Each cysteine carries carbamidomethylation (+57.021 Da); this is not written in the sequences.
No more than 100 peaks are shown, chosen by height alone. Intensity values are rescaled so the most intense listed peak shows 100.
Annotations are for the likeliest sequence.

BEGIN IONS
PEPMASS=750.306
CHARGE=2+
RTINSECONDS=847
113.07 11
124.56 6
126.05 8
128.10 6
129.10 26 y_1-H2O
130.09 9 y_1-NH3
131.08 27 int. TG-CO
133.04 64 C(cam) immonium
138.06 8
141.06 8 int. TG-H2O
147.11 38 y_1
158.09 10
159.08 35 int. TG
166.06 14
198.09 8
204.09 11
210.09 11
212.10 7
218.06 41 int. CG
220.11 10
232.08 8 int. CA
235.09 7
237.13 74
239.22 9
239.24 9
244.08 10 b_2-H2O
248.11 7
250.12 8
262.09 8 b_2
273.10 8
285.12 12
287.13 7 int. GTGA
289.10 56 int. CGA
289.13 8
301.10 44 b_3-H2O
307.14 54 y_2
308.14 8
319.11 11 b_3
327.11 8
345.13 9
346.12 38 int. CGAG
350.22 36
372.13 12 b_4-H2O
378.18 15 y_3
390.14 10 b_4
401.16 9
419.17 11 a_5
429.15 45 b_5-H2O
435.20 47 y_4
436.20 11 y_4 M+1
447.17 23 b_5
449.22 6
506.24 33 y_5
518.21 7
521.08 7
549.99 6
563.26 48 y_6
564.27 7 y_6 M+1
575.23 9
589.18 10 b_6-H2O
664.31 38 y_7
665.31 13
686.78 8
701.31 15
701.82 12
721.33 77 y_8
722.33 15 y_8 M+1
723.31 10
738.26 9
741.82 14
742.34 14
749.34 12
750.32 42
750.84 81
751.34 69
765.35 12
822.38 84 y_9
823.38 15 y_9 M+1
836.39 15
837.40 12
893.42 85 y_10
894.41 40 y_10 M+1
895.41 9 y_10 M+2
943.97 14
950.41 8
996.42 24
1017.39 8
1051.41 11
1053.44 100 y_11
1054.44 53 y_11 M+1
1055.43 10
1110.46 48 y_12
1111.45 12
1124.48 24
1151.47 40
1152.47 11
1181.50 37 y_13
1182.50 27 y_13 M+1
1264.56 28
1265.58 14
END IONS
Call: TCGAGCATGTGAGACK
Estimated probability: 0.99
Elemental formula: C55H94N20O23S3
Calculated monoisotopic mass: 1498.5963 Da
Matched intensity: 61%
Backbone bonds with an ion: 14 of 15
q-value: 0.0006
Measured neutral mass: 1498.597 Da
Specificity: one end was not made by the enzyme
Residues the ladder does not order: T1-C2

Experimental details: Sample from Giardia lamblia ATCC 50803. For digestion, trypsin was used. Note that the data were acquired on Q Exactive Plus with HCD fragmentation.